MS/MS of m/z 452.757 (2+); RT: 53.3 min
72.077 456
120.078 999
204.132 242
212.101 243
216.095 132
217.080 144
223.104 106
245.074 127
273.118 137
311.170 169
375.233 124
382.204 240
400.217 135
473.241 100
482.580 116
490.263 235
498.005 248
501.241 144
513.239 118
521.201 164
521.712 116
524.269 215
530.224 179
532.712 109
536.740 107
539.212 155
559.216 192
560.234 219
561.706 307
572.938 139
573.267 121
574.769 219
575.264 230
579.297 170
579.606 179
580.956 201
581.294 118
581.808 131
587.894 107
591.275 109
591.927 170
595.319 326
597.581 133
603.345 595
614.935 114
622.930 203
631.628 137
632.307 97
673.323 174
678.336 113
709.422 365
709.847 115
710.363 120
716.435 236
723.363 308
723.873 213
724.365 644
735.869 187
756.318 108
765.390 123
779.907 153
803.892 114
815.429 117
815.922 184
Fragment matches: 375.233 is y3; 473.241 is y4-NH3; 490.263 is y4; 603.345 is y5; 716.435 is y6
Candidates, best first:
* TSILDSIR - probable
PTMs: none | Formula: C38H69N11O14 | Calculated monoisotopic mass: 903.5025 Da | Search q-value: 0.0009 | Protein match: Translation initiation factor IF-2 (CPM_1340, A0A1N5VDE8) | Precursor neutral mass: 903.499 Da | Order not shown by the fragments: T1-S2, S6-R8

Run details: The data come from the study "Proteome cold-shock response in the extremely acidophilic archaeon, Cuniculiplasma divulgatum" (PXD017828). Species: Cuniculiplasma divulgatum. Sample conditions: strain: S5 (JCM 30642T); material: cells; medium: modified DSMZ medium 88. Protease used: trypsin.